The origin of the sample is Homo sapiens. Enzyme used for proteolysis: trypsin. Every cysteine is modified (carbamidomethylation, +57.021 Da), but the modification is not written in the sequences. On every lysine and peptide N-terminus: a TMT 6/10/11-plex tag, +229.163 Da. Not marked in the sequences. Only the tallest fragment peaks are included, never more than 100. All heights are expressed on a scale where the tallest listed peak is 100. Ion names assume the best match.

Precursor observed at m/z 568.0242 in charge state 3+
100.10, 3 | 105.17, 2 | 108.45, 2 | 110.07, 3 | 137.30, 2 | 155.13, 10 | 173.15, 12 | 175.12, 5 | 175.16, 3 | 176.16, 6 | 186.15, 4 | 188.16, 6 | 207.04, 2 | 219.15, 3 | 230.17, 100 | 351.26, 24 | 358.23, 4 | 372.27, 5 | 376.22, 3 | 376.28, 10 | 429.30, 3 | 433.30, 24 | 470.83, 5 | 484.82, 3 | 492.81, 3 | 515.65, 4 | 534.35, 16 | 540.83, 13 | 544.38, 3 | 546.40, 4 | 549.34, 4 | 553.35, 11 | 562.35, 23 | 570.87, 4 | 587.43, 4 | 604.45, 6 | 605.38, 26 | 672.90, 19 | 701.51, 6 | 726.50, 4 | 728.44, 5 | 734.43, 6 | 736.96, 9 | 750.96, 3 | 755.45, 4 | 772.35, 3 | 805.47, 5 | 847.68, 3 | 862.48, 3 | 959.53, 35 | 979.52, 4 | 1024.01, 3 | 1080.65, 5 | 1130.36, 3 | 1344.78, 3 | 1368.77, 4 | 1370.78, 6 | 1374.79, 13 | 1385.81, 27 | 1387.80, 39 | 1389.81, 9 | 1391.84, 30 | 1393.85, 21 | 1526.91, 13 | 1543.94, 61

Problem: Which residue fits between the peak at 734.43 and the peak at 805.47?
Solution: Observed difference: 71.04. Matching residue: alanine (A). Residue mass: 71.04.

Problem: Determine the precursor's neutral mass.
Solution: Neutral mass: 1701.051 Da; formula: (m/z − 1.00728) × 3.

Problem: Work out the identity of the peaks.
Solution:
376.28 y1
433.30 y2
534.35 y3
605.38 y4
734.43 y5
805.47 y6
862.48 y7
959.53 y8
587.43 b1
372.27 b2++
484.82 b5++
549.34 b6++
726.50 b2-NH3
1080.65 b6-NH3
540.83 b6-NH3++
562.35 prec-NH3+++
230.17 tag ion

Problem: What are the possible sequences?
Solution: KRPGAEATGK
Probability correct: 0.99